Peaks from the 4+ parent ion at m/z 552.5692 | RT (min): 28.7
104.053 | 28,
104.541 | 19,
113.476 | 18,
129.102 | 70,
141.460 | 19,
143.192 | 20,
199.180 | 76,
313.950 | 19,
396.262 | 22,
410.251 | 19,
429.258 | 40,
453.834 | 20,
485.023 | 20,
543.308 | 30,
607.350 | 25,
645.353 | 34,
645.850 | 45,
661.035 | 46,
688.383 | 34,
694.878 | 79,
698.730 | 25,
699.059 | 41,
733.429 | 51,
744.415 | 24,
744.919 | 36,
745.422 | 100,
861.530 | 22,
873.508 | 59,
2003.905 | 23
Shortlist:
1. IIKDHLVVGEMVKGTEIGIR | highly likely, 90%
Formula: C98H171N27O28S | Error: -1.4 ppm | Neutral mass: 2206.248 Da
Annotation:
m/z 104.053: imm(M)
m/z 199.180: a(2)
m/z 410.251: b(7)++
m/z 543.308: y(10)-H2O++
m/z 607.350: b(5)
m/z 645.353: y(12)++
m/z 645.850: y(12)++ M+1
m/z 661.035: y(18)+++
m/z 694.878: y(13)++
m/z 698.730: y(19)+++
m/z 699.059: y(19)+++ M+1
m/z 744.415: y(14)++
m/z 744.919: y(14)++ M+1
m/z 745.422: y(7)
m/z 873.508: y(8)

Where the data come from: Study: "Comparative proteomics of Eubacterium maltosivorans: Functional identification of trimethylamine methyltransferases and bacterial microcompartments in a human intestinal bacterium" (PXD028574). Source organism: Eubacterium maltosivorans. Sample details: material: cells; medium: basal medium with 2.5 g/L peptone and 2.5 g/L yeast extract; time: late exponential phase. Peptides were generated by digestion with trypsin. Instrument used: Orbitrap Exploris 480. Fragmentation used: HCD.